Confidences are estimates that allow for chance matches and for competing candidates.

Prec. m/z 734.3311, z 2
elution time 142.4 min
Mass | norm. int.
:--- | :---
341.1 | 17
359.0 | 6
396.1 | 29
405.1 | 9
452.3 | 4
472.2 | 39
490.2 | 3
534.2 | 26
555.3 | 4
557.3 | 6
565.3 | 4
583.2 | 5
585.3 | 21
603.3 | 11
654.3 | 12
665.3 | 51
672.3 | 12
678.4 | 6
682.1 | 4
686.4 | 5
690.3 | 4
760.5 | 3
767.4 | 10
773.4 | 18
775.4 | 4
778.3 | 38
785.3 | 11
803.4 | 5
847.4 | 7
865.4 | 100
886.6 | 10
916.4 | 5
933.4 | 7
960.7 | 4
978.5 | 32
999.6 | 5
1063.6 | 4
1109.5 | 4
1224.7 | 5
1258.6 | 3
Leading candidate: ENDMLSLMETER [very high, 99%]
Calculated mass: 1466.6381 Da
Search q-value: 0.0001
Precursor neutral mass: 1466.648 Da
Annotation:
341.1  b3-H2O
359.0  b3
405.1  y3
472.2  b4-H2O
490.2  b4
534.2  y4
555.3  y9 2+
585.3  b5-H2O
603.3  b5
665.3  y5
672.3  b6-H2O
690.3  b6
775.4  a7
778.3  y6
785.3  b7-H2O
803.4  b7
847.4  y7-H2O
865.4  y7
916.4  b8-H2O
978.5  y8
1063.6  b9
1109.5  y9

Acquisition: The origin of the sample is Leishmania donovani. Recorded for this sample: strain: HU3; material: promastigote cells; time: mid-logarithmic growth phase; medium: RPMI with 10% fetal bovine serum and hemin. Digestion of the proteins employed trypsin. Analysis was carried out on LTQ Orbitrap Velos. MS2 resolution: low (0.5 m/z tolerance).